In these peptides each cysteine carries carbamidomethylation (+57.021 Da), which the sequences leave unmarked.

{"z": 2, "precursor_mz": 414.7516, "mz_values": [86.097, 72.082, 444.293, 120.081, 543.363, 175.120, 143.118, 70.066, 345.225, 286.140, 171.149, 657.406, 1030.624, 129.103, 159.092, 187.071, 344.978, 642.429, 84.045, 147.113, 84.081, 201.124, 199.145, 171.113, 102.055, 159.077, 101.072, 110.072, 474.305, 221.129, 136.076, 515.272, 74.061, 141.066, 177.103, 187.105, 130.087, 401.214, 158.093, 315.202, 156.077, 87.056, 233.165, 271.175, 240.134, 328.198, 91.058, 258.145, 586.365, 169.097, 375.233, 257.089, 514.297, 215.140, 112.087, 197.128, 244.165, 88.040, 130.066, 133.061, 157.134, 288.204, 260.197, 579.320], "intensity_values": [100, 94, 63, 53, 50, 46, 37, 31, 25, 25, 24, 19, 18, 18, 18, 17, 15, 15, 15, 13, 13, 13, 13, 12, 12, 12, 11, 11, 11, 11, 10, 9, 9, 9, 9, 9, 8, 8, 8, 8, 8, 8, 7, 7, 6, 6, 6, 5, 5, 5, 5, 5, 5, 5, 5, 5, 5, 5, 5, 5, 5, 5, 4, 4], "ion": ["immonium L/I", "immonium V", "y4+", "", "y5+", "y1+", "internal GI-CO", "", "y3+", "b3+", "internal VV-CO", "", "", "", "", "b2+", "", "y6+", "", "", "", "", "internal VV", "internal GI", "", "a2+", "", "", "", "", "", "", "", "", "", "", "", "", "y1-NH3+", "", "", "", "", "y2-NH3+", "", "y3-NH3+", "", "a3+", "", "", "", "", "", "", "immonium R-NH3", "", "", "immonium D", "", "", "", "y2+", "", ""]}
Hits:
  ADVVVGIR (confidence 99%)
Monoisotopic mass: 827.4865 Da | Mass error: +2.6 ppm | Share of listed intensity explained: 56% | Backbone bonds with an ion: 6 of 7 | Order taken from the database: A1-D2

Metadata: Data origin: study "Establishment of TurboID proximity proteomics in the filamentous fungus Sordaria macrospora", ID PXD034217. The sample comes from Sordaria macrospora. Sample details: material: mycelium; medium: Sordaria Westergaard's medium with 50 nM biotin and 40 mg/L arginine; time: 4 days growth; treatment: biotin boost 10 µM, 30 min; extract: biotin affinity purification (Strep-Tactin). Proteolytic enzyme: trypsin. Measurements were performed with Q Exactive HF as the instrument. Fragments with a clear isotope pattern were recalculated as singly charged ions.